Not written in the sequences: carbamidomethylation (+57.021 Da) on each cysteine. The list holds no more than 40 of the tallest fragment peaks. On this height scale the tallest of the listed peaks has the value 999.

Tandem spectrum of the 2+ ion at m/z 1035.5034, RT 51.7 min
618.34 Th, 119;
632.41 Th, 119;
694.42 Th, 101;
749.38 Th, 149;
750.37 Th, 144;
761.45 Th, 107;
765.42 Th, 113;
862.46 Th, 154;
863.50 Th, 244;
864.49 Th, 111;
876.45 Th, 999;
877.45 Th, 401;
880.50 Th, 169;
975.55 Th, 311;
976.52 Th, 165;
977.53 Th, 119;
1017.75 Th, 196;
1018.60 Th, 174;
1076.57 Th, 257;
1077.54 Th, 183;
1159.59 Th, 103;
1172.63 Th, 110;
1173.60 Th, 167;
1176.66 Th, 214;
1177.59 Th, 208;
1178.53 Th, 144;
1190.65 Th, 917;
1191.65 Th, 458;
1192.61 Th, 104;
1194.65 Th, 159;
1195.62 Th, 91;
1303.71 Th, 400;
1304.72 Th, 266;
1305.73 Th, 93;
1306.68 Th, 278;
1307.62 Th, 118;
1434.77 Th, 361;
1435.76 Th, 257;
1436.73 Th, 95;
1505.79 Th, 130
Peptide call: SYVNTAMINTVN(deam)EMLAAAR (confident)
Modifications: deamidation on N12
Formula: C87H144N24O30S2
Mass error: +0.0 ppm
Matched intensity: 74%
Bond coverage: 9 of 18
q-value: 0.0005
Precursor neutral mass: 2068.992 Da
Peak assignments:
618.34 b6-H2O
632.41 y6
749.38 b7-H2O
761.45 y7
862.46 b8-H2O
863.50 b8-NH3
864.49 b8-NH3+i
876.45 y8
877.45 y8+i
880.50 b8
975.55 y9
1076.57 y10
1172.63 y11-H2O
1173.60 y11-NH3
1176.66 b11-H2O
1190.65 y11
1191.65 y11+i
1194.65 b11
1195.62 b11+i
1303.71 y12
1304.72 y12+i
1434.77 y13
1435.76 y13+i
1505.79 y14

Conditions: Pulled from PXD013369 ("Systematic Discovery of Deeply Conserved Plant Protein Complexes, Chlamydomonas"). The sample was sourced from Chlamydomonas reinhardtii. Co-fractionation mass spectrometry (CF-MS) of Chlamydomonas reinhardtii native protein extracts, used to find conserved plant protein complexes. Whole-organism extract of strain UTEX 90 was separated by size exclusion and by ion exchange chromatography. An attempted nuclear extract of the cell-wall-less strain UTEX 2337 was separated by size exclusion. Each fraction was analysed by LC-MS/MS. Sample conditions: run type: fraction series; material: whole cells; fraction: 50. The digesting enzyme was trypsin. The spectra were recorded with CID fragmentation. Fragment tolerance: 0.5 m/z.